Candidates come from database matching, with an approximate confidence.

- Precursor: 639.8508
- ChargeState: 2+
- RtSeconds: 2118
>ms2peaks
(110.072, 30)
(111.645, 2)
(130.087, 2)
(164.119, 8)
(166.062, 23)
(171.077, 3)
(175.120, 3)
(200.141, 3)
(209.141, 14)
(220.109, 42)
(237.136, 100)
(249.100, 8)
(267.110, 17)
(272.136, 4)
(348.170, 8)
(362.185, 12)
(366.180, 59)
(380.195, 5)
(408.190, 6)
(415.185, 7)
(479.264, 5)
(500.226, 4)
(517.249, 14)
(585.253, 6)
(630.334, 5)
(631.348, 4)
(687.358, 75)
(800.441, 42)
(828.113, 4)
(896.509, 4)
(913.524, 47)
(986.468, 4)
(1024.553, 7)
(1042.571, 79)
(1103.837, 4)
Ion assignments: 175.12 is y1 | 517.25 is y4 | 630.33 is y5 | 687.36 is y6 | 800.44 is y7 | 913.52 is y8 | 1042.57 is y9 | 237.14 is b2 | 366.18 is b3 | 479.26 is b4 | 272.14 is y2-NH3 | 500.23 is y4-NH3 | 896.51 is y8-NH3 | 1024.55 is y9-H2O | 348.17 is b3-H2O | 209.14 is a2 | 249.10 is internal HE-H2O | 267.11 is internal HE | 362.19 is internal HEL-H2O | 380.20 is internal HEL | 110.07 is imm(H)
Interpretation: VHELLGINNNR (confidence 0.99)
Formula: C54H91N19O17
Precursor error: +2.4 ppm
Bonds covered: 7 of 10
Observed mass: 1277.687 Da
Residues whose order the peaks leave open: V1-H2

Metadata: This sample is of Homo sapiens origin. Spectra were acquired by HCD fragmentation.